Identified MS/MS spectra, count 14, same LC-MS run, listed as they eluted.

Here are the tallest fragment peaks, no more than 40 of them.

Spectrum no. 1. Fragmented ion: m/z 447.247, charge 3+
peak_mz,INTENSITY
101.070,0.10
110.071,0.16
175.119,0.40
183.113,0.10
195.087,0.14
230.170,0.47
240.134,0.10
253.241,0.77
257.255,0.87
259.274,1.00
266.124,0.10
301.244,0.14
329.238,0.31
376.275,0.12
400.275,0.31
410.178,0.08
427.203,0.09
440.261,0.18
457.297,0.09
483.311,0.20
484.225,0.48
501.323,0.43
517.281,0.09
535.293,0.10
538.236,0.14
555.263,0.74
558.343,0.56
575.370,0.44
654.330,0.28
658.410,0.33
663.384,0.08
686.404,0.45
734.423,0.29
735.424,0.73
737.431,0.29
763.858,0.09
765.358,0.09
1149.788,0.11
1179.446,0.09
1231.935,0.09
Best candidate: (tmt)-VATGQVAGHDR, 99%
Mods: a TMT 6/10/11-plex tag on the N-terminus; Explained intensity: 52%; Backbone bonds with an ion: 9 of 10; Protein: Echinoderm microtubule-associated protein-like 1/2 (MGAL_10B062815, A0A8B6GX62); Observed mass: 1338.719 Da
Labelled peaks: {"y5": 555.263, "b4": 558.343, "y4": 484.225, "intact tag": 230.170, "b5": 686.404, "b3": 501.323, "y1": 175.119, "a5": 658.410, "b2": 400.275, "b1": 329.238, "y6": 654.330, "b3-H2O": 483.311, "imm(H)": 110.071, "internal GH": 195.087, "y5-NH3": 538.236, "a1": 301.244, "imm(Q)": 101.070, "internal AGH": 266.124, "y3": 427.203, "y7-NH3": 765.358, "b9-NH3++": 517.281, "y3-NH3": 410.178}

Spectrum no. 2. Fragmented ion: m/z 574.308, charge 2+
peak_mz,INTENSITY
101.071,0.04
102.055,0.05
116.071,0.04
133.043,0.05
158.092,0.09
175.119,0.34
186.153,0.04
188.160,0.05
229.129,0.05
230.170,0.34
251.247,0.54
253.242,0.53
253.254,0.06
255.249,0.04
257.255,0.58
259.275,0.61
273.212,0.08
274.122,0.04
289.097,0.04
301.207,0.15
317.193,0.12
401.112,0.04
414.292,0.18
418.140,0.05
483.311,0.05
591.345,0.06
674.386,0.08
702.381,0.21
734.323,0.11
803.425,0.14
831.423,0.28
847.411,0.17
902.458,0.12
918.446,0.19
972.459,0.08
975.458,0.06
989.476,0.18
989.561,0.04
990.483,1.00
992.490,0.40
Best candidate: (tmt)-ALC(cam)QEAAR, 99%
Mods: a TMT 6/10/11-plex tag on the N-terminus and carbamidomethylation on C3; Explained intensity: 36%; Backbone bonds with an ion: 6 of 7; Protein: Hydrocephalus-inducing protein (MGAL_10B001985, A0A8B6ER63); Observed mass: 1146.601 Da
Labelled peaks: {"y1": 175.119, "intact tag": 230.170, "b5": 831.423, "b4": 702.381, "b2": 414.292, "y7": 847.411, "b1": 301.207, "a5": 803.425, "b6": 902.458, "y3": 317.193, "y6": 734.323, "y1-NH3": 158.092, "a4": 674.386, "a1": 273.212, "internal C(cam)QE": 418.140, "y2-NH3": 229.129, "imm(C(cam))": 133.043, "imm(E)": 102.055, "imm(Q)": 101.071}

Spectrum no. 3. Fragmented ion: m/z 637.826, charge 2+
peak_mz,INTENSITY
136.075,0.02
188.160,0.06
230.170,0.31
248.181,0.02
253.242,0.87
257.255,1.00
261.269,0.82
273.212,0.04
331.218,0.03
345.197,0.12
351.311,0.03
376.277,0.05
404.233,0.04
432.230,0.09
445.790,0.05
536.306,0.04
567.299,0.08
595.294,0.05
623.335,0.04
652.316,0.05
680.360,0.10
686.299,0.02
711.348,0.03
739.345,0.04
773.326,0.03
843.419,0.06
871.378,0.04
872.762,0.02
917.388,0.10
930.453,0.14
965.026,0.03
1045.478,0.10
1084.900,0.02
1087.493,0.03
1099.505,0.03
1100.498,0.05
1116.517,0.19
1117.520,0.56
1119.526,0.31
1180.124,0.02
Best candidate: (tmt)-DSYGSC(cam)K(tmt), 99%
Mods: a TMT 6/10/11-plex tag on the N-terminus, carbamidomethylation on C6 and a TMT 6/10/11-plex tag on K7; Explained intensity: 22%; Backbone bonds with an ion: 6 of 6; Protein: Phospholipase A2 (MGAL_10B045929, A0A8B6EZL4); Observed mass: 1273.637 Da
Labelled peaks: {"intact tag": 230.170, "y6": 930.453, "b1": 345.197, "y4": 680.360, "b2": 432.230, "a3": 567.299, "y5": 843.419, "b3": 595.294, "b4": 652.316, "y1": 376.277, "y2": 536.306, "a2": 404.233, "b5": 739.345, "y3": 623.335, "a5": 711.348, "imm(Y)": 136.075}

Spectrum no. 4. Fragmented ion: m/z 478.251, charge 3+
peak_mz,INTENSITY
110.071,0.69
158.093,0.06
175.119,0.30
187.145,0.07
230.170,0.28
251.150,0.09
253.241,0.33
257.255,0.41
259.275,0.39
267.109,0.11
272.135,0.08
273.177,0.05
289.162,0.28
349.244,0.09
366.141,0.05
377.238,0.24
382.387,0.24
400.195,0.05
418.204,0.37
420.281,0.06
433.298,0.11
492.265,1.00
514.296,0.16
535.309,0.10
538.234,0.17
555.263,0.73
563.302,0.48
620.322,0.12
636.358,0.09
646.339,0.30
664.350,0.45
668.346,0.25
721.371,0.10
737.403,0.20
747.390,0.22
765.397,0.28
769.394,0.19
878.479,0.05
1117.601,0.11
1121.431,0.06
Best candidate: (tmt)-FDATTLHENR, 99%
Mods: a TMT 6/10/11-plex tag on the N-terminus; Explained intensity: 76%; Backbone bonds with an ion: 9 of 9; Observed mass: 1431.731 Da
Labelled peaks: {"b2": 492.265, "y4": 555.263, "imm(H)": 110.071, "b3": 563.302, "b4": 664.350, "y3": 418.204, "b4-H2O": 646.339, "y1": 175.119, "y2": 289.162, "b5": 765.397, "intact tag": 230.170, "y5": 668.346, "b1": 377.238, "b5-H2O": 747.390, "a5": 737.403, "y6": 769.394, "y4-NH3": 538.234, "internal HE": 267.109, "a3": 535.309, "a1": 349.244, "a4": 636.358, "internal LH": 251.150, "y2-NH3": 272.135, "y1-NH3": 158.093, "y3-H2O": 400.195, "b6": 878.479}

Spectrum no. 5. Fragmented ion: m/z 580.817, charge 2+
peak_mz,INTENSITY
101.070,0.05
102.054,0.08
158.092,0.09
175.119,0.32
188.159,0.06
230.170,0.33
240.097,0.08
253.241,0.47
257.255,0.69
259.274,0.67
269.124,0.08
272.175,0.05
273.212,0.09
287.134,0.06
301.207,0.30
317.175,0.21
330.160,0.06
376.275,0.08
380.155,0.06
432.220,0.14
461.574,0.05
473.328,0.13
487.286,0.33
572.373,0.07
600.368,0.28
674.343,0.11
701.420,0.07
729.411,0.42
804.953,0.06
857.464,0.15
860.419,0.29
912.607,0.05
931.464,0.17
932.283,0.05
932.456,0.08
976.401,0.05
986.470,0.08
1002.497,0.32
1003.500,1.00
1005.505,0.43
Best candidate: (tmt)-AWIEQER, 99%
Mods: a TMT 6/10/11-plex tag on the N-terminus; Explained intensity: 39%; Backbone bonds with an ion: 6 of 6; Protein: Uncharacterized protein (MGAL_10B075733, A0A8B6D3W7); Observed mass: 1159.619 Da
Labelled peaks: {"b4": 729.411, "b2": 487.286, "intact tag": 230.170, "y1": 175.119, "b1": 301.207, "y6": 860.419, "b3": 600.368, "b5": 857.464, "y3": 432.220, "y5": 674.343, "a1": 273.212, "y1-NH3": 158.092, "imm(E)": 102.054, "a4": 701.420, "a3": 572.373, "y2-NH3": 287.134, "imm(Q)": 101.070}

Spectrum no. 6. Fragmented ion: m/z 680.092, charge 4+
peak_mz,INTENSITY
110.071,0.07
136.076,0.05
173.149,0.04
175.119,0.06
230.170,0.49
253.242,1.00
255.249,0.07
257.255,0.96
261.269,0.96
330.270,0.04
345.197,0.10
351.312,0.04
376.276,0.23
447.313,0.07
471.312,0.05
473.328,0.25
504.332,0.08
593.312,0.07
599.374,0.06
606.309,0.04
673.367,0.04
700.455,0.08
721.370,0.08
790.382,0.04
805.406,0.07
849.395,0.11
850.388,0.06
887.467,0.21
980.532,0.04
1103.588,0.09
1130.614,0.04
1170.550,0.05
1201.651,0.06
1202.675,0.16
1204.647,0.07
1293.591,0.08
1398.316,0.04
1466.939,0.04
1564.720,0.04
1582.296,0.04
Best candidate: (tmt)-DGFGQDK(tmt)EDEIRDC(cam)M(ox)AK(tmt), 90%
Mods: a TMT 6/10/11-plex tag on the N-terminus, a TMT 6/10/11-plex tag on K7, carbamidomethylation on C14, oxidation on M15 and a TMT 6/10/11-plex tag on K17; Explained intensity: 19%; Backbone bonds with an ion: 6 of 16; Protein: Uncharacterized protein (MGAL_10B004155, A0A8B6H9Y8); Observed mass: 2716.339 Da
Labelled peaks: {"intact tag": 230.170, "y1": 376.276, "b6": 849.395, "b1": 345.197, "y2": 447.313, "y5-CH4SO": 805.406, "b4": 606.309, "b10++": 790.382}

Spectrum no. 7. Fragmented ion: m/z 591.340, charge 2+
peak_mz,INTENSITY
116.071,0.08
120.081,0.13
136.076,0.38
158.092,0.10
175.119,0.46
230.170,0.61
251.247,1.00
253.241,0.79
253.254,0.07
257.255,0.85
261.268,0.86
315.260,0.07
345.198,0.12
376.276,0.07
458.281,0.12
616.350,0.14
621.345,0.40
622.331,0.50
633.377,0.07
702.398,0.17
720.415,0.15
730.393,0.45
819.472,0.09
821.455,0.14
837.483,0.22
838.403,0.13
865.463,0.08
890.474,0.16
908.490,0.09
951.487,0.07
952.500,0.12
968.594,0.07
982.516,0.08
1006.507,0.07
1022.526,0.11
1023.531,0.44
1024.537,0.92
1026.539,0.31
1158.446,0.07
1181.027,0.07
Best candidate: (tmt)-DLYVTSVR, 99%
Mods: a TMT 6/10/11-plex tag on the N-terminus; Explained intensity: 30%; Backbone bonds with an ion: 7 of 7; Protein: Intraflagellar transport protein 80 (MGAL_10B001823, A0A8B6H8D9); Observed mass: 1180.665 Da
Labelled peaks: {"intact tag": 230.170, "y1": 175.119, "b3": 621.345, "imm(Y)": 136.076, "y7": 837.483, "b4-H2O": 702.398, "b6-H2O": 890.474, "b4": 720.415, "b5": 821.455, "b2": 458.281, "b1": 345.198, "y1-NH3": 158.092, "b6": 908.490, "y7-H2O": 819.472}

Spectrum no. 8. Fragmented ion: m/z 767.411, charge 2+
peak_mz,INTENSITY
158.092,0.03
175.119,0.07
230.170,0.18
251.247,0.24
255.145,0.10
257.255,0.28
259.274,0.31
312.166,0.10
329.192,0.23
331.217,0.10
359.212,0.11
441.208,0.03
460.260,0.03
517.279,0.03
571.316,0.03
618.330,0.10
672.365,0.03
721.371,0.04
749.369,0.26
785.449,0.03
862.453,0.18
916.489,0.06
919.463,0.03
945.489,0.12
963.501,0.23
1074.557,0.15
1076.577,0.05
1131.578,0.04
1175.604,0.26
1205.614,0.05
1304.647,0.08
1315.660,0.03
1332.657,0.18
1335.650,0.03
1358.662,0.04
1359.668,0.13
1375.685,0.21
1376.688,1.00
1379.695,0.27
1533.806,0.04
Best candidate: (tmt)-ETGTMLTIEGPR, 99%
Mods: a TMT 6/10/11-plex tag on the N-terminus; Explained intensity: 47%; Backbone bonds with an ion: 10 of 11; Protein: S-methyl-5'-thioadenosine phosphorylase (MGAL_10B008149, A0A8B6EJH7); Observed mass: 1532.807 Da
Labelled peaks: {"y11": 1175.604, "b5": 749.369, "y3": 329.192, "b7": 963.501, "intact tag": 230.170, "b6": 862.453, "y10": 1074.557, "b7-H2O": 945.489, "b1": 359.212, "y3-NH3": 312.166, "a1": 331.217, "b4": 618.330, "y2-NH3": 255.145, "y1": 175.119, "y8": 916.489, "b8": 1076.577, "parent": 1533.806, "a5": 721.371, "y7": 785.449, "y4-NH3": 441.208, "y6": 672.365, "y1-NH3": 158.092, "y5": 571.316, "b3": 517.279, "b2": 460.260}

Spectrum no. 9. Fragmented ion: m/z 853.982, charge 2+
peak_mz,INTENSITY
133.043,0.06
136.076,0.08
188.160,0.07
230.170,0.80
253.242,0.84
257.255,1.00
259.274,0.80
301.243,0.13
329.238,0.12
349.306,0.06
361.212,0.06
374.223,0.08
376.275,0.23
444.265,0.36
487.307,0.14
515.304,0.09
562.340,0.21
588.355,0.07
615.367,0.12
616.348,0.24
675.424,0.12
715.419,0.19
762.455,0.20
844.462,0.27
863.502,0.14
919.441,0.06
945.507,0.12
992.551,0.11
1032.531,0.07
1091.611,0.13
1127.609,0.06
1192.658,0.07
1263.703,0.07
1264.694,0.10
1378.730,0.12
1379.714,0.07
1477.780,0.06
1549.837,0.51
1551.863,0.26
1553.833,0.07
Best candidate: (tmt)-VDATVETSLGEK(tmt), 99%
Mods: a TMT 6/10/11-plex tag on the N-terminus and a TMT 6/10/11-plex tag on K12; Explained intensity: 49%; Backbone bonds with an ion: 10 of 11; Observed mass: 1705.949 Da
Labelled peaks: {"intact tag": 230.170, "b2": 444.265, "b6": 844.462, "b4": 616.348, "y1": 376.275, "y3": 562.340, "y5": 762.455, "b5": 715.419, "y6": 863.502, "a3": 487.307, "a1": 301.243, "y8": 1091.611, "b1": 329.238, "b7": 945.507, "y11": 1378.730, "y4": 675.424, "y7": 992.551, "b3": 515.304, "a4": 588.355, "b8": 1032.531, "y10": 1263.703, "y9": 1192.658, "b9-H2O": 1127.609}

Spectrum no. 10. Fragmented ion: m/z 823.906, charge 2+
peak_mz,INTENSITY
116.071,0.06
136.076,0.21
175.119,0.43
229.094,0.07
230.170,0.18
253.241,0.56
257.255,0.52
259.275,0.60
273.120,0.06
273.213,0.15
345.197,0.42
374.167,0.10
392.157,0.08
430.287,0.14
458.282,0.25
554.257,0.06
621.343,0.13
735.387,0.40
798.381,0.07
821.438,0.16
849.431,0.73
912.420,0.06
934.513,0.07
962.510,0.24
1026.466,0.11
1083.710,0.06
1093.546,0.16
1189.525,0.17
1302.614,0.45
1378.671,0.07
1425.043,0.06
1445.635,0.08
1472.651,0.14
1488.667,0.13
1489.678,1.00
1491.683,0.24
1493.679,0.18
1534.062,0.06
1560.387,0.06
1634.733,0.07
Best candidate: (tmt)-DIYNNIMYTDR, 99%
Mods: a TMT 6/10/11-plex tag on the N-terminus; Explained intensity: 54%; Backbone bonds with an ion: 8 of 10; Protein: Alpha-1,4 glucan phosphorylase (MGAL_10B047227, A0A8B6CW94); Observed mass: 1645.797 Da
Labelled peaks: {"b5": 849.431, "y10": 1302.614, "y1": 175.119, "b1": 345.197, "b4": 735.387, "b2": 458.282, "b6": 962.510, "imm(Y)": 136.076, "intact tag": 230.170, "y9": 1189.525, "a5": 821.438, "b7": 1093.546, "a2": 430.287, "b3": 621.343, "y8": 1026.466, "y3-NH3": 374.167, "internal YNN": 392.157, "internal NN": 229.094, "y6": 798.381, "a6": 934.513, "y2-NH3": 273.120, "y4": 554.257, "y7": 912.420}

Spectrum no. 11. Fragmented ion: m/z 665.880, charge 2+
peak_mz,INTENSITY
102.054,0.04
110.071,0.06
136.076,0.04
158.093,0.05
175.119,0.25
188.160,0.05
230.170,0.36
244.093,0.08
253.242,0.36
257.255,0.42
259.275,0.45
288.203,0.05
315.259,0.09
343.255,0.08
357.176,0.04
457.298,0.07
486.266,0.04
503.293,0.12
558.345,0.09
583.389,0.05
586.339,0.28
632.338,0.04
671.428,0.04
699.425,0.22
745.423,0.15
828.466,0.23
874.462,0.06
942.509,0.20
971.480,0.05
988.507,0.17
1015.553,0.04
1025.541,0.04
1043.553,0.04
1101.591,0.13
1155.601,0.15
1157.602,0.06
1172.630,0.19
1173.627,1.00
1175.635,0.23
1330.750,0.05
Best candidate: (tmt)-LNELENTLR, 99%
Mods: a TMT 6/10/11-plex tag on the N-terminus; Explained intensity: 46%; Backbone bonds with an ion: 8 of 8; Protein: Myosin heavy chain (MGAL_10B062845, A0A8B6EPW8); Observed mass: 1329.745 Da
Labelled peaks: {"intact tag": 230.170, "b3": 586.339, "y1": 175.119, "b5": 828.466, "b4": 699.425, "b6": 942.509, "y8": 988.507, "y6": 745.423, "y4": 503.293, "a3": 558.345, "a1": 315.259, "b1": 343.255, "b2": 457.298, "y7": 874.462, "y2": 288.203, "y1-NH3": 158.093, "parent": 1330.750, "y8-NH3": 971.480, "internal NEL": 357.176, "a4": 671.428, "imm(E)": 102.054, "b7": 1043.553, "y4-NH3": 486.266, "b7-H2O": 1025.541, "y5": 632.338}

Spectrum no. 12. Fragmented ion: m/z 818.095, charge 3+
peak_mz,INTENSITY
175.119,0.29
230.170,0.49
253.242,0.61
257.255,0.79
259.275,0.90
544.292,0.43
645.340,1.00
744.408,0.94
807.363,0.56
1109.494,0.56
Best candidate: (tmt)-AAGDTVVLEIQYRPEEYNR, 90%
Mods: a TMT 6/10/11-plex tag on the N-terminus; Explained intensity: 65%; Backbone bonds with an ion: 5 of 18; Protein: Disks large protein 1 (MGAL_10B041582, A0A8B6ENN7); Observed mass: 2451.263 Da
Labelled peaks: {"b5": 645.340, "b6": 744.408, "y6": 807.363, "y8-NH3": 1109.494, "intact tag": 230.170, "b4": 544.292, "y1": 175.119}

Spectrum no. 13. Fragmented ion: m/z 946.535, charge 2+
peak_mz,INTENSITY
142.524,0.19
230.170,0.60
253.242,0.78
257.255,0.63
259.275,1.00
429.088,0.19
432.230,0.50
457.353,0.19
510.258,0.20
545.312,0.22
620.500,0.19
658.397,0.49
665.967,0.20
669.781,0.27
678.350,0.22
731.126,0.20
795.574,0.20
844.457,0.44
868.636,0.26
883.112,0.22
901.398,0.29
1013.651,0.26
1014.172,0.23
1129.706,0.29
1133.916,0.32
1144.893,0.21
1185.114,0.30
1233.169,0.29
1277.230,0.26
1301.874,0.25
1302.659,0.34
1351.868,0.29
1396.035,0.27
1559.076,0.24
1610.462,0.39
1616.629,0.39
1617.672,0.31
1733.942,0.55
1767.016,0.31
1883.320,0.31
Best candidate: (tmt)-SDLLADETLDTK(tmt)L, 90%
Mods: a TMT 6/10/11-plex tag on the N-terminus and a TMT 6/10/11-plex tag on K12; Explained intensity: 19%; Backbone bonds with an ion: 5 of 12; Protein: 3'(2'),5'-bisphosphate nucleotidase 1 (MGAL_10B044150, A0A8B6HIA5); Observed mass: 1891.055 Da
Labelled peaks: {"intact tag": 230.170, "b2": 432.230, "b4": 658.397, "b6": 844.457, "b10": 1302.659, "b3": 545.312}

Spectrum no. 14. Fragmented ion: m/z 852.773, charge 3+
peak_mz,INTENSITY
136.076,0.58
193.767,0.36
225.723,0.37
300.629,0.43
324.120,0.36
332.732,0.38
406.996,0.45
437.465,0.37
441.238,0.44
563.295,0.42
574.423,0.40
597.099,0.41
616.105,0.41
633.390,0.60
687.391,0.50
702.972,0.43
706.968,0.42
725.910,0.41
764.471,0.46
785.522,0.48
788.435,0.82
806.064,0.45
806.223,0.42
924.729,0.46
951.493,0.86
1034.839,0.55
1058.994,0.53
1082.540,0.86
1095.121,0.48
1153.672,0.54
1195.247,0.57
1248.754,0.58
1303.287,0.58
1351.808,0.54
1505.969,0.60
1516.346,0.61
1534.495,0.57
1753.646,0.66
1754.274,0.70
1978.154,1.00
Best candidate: (tmt)-AVTGETYMLNQDEELWAK(tmt), 90%
Mods: a TMT 6/10/11-plex tag on the N-terminus and a TMT 6/10/11-plex tag on K18; Explained intensity: 20%; Backbone bonds with an ion: 5 of 17; Protein: Major vault protein (MGAL_10B062589, A0A8B6C847); Observed mass: 2555.297 Da
Labelled peaks: {"b7": 951.493, "b8": 1082.540, "b6": 788.435, "y3": 633.390, "imm(Y)": 136.076, "b5": 687.391}

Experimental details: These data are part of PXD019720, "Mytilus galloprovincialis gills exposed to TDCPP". This one is from Mytilus galloprovincialis. Digest: trypsin. The instrument used was LTQ Orbitrap Elite.